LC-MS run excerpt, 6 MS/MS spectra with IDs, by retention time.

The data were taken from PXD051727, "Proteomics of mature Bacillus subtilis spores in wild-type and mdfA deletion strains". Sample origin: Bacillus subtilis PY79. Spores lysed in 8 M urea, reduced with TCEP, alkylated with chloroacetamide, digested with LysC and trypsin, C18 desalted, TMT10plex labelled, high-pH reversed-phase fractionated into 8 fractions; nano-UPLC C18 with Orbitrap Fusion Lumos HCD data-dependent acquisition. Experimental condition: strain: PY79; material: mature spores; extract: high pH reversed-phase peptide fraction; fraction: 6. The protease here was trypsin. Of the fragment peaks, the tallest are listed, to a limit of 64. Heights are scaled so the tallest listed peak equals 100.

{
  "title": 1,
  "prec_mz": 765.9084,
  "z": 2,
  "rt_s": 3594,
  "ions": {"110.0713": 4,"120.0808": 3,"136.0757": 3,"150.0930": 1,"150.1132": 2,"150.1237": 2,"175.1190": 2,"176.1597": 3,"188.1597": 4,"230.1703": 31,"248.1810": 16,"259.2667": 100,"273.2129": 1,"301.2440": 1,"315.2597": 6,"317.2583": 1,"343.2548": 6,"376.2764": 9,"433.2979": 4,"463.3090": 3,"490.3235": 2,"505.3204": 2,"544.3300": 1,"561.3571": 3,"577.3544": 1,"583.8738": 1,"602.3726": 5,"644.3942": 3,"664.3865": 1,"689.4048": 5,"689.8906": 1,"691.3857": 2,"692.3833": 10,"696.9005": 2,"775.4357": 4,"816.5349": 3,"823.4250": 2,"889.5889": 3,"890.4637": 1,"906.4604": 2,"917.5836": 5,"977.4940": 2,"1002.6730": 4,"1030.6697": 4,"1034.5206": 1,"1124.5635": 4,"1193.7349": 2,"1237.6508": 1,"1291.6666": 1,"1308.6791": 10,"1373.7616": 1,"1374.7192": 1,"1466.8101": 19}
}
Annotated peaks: 376.2764 -> y_1, 433.2979 -> y_2, 561.3571 -> y_3, 343.2548 -> b_1, 490.3235 -> b_2, 577.3544 -> b_3, 692.3833 -> b_4, 823.4250 -> b_5, 544.3300 -> y_3-NH3, 644.3942 -> y_4-CH4SO, 775.4357 -> y_5-CH4SO, 890.4637 -> y_6-CH4SO, 977.4940 -> y_7-CH4SO, 1124.5635 -> y_8-CH4SO, 906.4604 -> b_6-CH4SO, 1034.5206 -> b_7-CH4SO, 315.2597 -> a_1, 664.3865 -> a_4, 120.0808 -> F immonium, 230.1703 -> tag ion
Match: [TMT6plex]-IFSDMM[Oxidation]QGK[TMT6plex]
Confidence: 85%
Explained intensity: 31%
Protein's organism: Bacillus subtilis

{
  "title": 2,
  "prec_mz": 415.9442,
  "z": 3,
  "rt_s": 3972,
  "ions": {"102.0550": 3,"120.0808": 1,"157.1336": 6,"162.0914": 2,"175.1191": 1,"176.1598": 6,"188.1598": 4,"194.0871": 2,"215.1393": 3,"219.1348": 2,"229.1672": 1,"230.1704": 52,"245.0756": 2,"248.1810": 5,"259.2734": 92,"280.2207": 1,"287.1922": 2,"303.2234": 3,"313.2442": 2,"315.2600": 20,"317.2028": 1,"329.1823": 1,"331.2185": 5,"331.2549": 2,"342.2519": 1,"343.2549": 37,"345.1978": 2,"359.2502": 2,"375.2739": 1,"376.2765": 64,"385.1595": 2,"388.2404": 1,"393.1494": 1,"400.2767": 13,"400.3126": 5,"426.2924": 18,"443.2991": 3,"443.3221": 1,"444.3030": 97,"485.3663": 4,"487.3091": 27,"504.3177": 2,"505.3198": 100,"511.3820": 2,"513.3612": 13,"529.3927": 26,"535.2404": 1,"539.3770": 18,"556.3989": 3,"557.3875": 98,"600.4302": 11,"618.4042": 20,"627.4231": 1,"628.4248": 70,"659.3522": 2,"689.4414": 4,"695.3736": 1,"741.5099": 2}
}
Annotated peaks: 376.2765 -> y_1, 505.3198 -> y_2, 618.4042 -> y_3, 689.4414 -> y_4, 343.2549 -> b_1, 444.3030 -> b_2, 557.3875 -> b_3, 628.4248 -> b_4, 741.5099 -> b_5, 359.2502 -> y_1-NH3, 487.3091 -> y_2-H2O, 426.2924 -> b_2-H2O, 539.3770 -> b_3-H2O, 315.2600 -> a_1, 529.3927 -> a_3, 600.4302 -> a_4, 215.1393 -> TL internal, 102.0550 -> E immonium, 230.1704 -> tag ion
Match: [TMT6plex]-ITLAIEK[TMT6plex]
Confidence: 99%
Explained intensity: 77%
Protein's organism: Bacillus subtilis

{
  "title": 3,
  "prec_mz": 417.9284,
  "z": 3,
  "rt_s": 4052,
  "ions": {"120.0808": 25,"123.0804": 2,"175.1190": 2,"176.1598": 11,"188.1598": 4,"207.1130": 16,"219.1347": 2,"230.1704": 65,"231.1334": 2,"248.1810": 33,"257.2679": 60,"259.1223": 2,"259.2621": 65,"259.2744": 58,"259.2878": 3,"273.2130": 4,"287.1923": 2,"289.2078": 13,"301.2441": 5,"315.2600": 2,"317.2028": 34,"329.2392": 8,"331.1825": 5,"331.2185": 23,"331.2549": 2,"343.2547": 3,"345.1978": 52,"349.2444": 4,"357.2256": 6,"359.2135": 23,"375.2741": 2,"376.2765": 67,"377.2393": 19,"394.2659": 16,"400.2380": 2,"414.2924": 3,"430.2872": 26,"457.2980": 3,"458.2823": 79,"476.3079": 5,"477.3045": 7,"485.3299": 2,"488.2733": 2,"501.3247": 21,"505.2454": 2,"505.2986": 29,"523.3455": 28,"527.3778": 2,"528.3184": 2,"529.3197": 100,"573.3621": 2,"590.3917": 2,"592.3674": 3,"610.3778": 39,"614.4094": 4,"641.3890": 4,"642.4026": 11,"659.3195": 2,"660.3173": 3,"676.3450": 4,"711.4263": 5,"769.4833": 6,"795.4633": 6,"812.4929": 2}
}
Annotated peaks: 376.2765 -> y_1, 523.3455 -> y_2, 610.3778 -> y_3, 345.1978 -> b_1, 458.2823 -> b_2, 529.3197 -> b_3, 642.4026 -> b_4, 592.3674 -> y_3-H2O, 711.4263 -> b_5-H2O, 317.2028 -> a_1, 430.2872 -> a_2, 501.3247 -> a_3, 614.4094 -> a_4, 120.0808 -> F immonium, 230.1704 -> tag ion
Match: [TMT6plex]-DLAISFK[TMT6plex]
Confidence: 99%
Explained intensity: 53%
Protein's organism: Bacillus subtilis

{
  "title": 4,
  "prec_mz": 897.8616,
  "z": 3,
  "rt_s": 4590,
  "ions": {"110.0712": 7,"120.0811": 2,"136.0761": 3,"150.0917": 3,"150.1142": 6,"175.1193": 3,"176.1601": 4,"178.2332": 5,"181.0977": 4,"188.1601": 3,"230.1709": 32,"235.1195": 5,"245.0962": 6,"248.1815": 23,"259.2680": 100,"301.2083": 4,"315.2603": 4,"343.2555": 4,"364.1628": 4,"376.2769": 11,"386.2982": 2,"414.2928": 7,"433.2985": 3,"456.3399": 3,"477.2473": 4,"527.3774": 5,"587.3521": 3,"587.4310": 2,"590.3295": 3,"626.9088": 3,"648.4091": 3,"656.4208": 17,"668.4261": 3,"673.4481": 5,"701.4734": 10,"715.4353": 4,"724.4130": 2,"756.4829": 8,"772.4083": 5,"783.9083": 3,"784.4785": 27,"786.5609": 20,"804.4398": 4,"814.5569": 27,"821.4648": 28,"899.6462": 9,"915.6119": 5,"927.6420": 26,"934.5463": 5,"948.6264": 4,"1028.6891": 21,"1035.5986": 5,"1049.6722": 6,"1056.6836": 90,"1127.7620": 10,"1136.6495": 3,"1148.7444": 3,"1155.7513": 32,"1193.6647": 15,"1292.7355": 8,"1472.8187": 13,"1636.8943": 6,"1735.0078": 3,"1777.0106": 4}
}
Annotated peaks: 175.1193 -> y_1, 587.3521 -> y_5, 724.4130 -> y_6, 821.4648 -> y_7, 934.5463 -> y_8, 1035.5986 -> y_9, 1136.6495 -> y_10, 1193.6647 -> y_11, 1292.7355 -> y_12, 587.4310 -> b_1, 701.4734 -> b_2, 814.5569 -> b_3, 927.6420 -> b_4, 1056.6836 -> b_5, 1155.7513 -> b_6, 626.9088 -> b_7(2+), 804.4398 -> y_7-NH3, 1472.8187 -> y_14-CH4SO, 786.5609 -> a_3, 899.6462 -> a_4, 1028.6891 -> a_5, 1127.7620 -> a_6, 235.1195 -> PH internal, 245.0962 -> PM[Oxidation] internal, 364.1628 -> PHE internal, 477.2473 -> IPHE internal, 590.3295 -> PHEII internal, 110.0712 -> H immonium, 230.1709 -> tag ion
Match: [TMT6plex]-K[TMT6plex]NLIEVPM[Oxidation]VGTTIPHEIIGR
Confidence: 99%
Explained intensity: 57%
Protein's organism: Bacillus subtilis

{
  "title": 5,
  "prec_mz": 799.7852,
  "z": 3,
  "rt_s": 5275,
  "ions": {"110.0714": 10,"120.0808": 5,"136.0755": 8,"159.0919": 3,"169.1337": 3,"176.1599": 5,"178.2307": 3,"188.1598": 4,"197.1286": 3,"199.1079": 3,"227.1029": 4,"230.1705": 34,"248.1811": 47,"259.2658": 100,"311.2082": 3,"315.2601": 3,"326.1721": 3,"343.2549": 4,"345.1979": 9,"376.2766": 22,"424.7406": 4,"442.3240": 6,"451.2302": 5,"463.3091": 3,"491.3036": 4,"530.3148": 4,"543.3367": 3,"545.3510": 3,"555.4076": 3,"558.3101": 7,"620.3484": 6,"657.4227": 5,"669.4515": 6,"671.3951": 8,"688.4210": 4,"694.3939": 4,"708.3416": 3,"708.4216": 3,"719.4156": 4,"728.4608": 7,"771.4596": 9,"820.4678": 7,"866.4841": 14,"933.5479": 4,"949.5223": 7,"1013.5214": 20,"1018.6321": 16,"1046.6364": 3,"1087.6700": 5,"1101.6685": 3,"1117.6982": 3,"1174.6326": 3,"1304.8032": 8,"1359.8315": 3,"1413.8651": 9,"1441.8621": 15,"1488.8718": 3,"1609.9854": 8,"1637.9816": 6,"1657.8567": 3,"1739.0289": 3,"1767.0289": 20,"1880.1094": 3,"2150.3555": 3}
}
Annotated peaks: 376.2766 -> y_1, 491.3036 -> y_2, 620.3484 -> y_3, 719.4156 -> y_4, 820.4678 -> y_5, 933.5479 -> y_6, 1046.6364 -> y_7, 545.3510 -> b_3, 708.4216 -> b_4, 866.4841 -> b_6, 1013.5214 -> b_7, 949.5223 -> b_7-CH4SO, 1174.6326 -> b_10-CH4SO, 136.0755 -> Y immonium, 230.1705 -> tag ion
Match: [TMT6plex]-TITYTGM[Oxidation]PAGILLTVEDK[TMT6plex]
Confidence: 98%
Explained intensity: 26%
Protein's organism: Bacillus subtilis

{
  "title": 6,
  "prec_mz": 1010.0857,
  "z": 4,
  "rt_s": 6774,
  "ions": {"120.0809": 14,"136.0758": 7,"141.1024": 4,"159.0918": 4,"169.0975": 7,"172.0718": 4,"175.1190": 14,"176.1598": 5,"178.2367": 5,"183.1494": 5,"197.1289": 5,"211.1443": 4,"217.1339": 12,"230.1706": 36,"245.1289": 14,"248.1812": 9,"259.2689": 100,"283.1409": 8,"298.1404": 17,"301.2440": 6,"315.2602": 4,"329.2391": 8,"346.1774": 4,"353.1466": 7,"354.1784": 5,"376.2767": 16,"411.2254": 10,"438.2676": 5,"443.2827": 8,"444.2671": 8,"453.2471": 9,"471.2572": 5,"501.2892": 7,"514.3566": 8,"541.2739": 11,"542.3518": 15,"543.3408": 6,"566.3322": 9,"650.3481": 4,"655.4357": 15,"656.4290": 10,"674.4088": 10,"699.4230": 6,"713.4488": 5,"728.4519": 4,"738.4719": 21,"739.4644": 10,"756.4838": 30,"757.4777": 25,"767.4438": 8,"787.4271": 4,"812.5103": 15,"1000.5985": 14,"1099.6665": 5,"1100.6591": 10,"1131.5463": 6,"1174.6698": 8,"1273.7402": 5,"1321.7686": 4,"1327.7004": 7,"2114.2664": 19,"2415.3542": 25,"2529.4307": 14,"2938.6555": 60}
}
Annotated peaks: 175.1190 -> y_1, 1174.6698 -> y_8, 1273.7402 -> y_9, 2114.2664 -> y_14, 2415.3542 -> y_17, 2938.6555 -> y_22, 329.2391 -> b_1, 443.2827 -> b_2, 542.3518 -> b_3, 655.4357 -> b_4, 756.4838 -> b_5, 1000.5985 -> b_7, 1099.6665 -> b_8, 738.4719 -> b_5-H2O, 301.2440 -> a_1, 514.3566 -> a_3, 298.1404 -> PAE internal, 346.1774 -> TPF internal, 411.2254 -> PAEL internal, 728.4519 -> K[TMT6plex]IEQ internal, 120.0809 -> F immonium, 230.1706 -> tag ion
Match: [TMT6plex]-VNVLTPFVPAELIGEDK[TMT6plex]IEQLVLEEVK[TMT6plex]GDR
Confidence: 90%
Explained intensity: 45%
Protein's organism: Bacillus subtilis